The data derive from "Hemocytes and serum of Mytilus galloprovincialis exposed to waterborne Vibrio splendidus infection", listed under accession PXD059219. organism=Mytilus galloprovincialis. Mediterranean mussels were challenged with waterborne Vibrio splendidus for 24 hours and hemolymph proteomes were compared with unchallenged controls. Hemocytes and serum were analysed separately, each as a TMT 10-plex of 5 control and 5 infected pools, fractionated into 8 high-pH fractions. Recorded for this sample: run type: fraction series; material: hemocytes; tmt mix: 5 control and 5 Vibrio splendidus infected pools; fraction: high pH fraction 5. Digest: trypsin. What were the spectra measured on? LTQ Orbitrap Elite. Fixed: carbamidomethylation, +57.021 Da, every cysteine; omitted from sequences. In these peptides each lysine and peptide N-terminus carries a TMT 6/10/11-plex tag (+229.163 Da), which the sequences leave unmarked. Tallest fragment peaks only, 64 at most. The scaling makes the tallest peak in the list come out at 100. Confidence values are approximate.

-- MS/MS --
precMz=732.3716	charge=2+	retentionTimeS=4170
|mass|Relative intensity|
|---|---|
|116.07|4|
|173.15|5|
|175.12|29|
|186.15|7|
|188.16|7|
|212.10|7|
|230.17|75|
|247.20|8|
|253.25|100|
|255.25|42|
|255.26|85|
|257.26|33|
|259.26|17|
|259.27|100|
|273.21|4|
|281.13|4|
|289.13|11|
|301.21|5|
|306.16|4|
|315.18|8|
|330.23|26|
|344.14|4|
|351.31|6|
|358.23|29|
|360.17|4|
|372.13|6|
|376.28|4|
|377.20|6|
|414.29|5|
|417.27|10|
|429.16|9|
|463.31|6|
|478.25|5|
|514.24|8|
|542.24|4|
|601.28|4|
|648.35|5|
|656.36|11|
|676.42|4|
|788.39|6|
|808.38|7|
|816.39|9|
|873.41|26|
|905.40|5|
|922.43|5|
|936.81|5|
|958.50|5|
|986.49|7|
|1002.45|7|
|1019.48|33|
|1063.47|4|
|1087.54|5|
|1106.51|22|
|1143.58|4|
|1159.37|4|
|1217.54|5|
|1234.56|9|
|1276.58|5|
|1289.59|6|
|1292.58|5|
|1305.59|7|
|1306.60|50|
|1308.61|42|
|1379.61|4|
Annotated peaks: 175.12 (y1) | 230.17 (intact tag) | 289.13 (y2-NH3) | 306.16 (y2) | 330.23 (a1) | 358.23 (b1) | 360.17 (y3-NH3) | 372.13 (internal PNC) | 377.20 (y3) | 417.27 (a2) | 429.16 (internal PNCG) | 478.25 (y4) | 542.24 (internal PNCGL) | 648.35 (y6) | 656.36 (b4) | 788.39 (a5) | 808.38 (y7) | 816.39 (b5) | 873.41 (b6) | 905.40 (y8-NH3) | 922.43 (y8) | 958.50 (a7) | 986.49 (b7) | 1002.45 (y9-NH3) | 1019.48 (y9) | 1087.54 (b8) | 1106.51 (y10)
Best hit: QSPNCGLTAMR (very strong, 99%)
Modified residues: only the fixed ones | Mass error: +4.3 ppm | Share of listed intensity explained: 37% | Cleavages seen: 10 of 10 | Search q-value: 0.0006 | Neutral mass: 1462.729 Da | Residues whose order the peaks leave open: none